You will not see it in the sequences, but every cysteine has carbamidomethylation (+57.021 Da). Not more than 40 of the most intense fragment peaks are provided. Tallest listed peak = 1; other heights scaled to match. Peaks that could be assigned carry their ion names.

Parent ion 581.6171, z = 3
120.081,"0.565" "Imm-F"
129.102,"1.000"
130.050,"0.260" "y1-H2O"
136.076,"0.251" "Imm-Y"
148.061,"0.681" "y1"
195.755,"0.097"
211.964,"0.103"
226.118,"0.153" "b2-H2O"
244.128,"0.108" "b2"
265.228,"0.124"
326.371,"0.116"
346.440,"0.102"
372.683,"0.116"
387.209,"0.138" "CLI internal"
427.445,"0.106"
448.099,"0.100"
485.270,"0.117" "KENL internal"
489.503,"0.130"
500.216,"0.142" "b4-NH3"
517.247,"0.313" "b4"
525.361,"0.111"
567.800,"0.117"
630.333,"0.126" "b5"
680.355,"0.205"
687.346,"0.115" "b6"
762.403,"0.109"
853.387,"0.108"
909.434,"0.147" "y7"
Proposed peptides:
* DKCLIGFNYKENLE: 0.90
Theoretical neutral mass: 1741.8345 Da
Share of listed intensity explained: 54%
Bonds covered: 6 of 13
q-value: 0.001
Source protein: Uncharacterized protein LOC113508980 isoform X1 (LOC113508980, A0A7E5X457)
Position in protein: 268-281
Measured neutral mass: 1741.829 Da
Order taken from the database: D1-K2, C3-L4, N8-L13

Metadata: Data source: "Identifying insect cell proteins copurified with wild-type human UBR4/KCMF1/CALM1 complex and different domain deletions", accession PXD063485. Taxonomy: Trichoplusia ni. Conditions of this sample: strain: High Five cells; material: purified recombinant human UBR4/KCMF1/CALM1 complex with copurified insect proteins; extract: HisTrap affinity and size-exclusion purification. Proteins were subjected to digestion with Asp-N. Peptides were fragmented with HCD and the spectra were recorded on Orbitrap Exploris 480.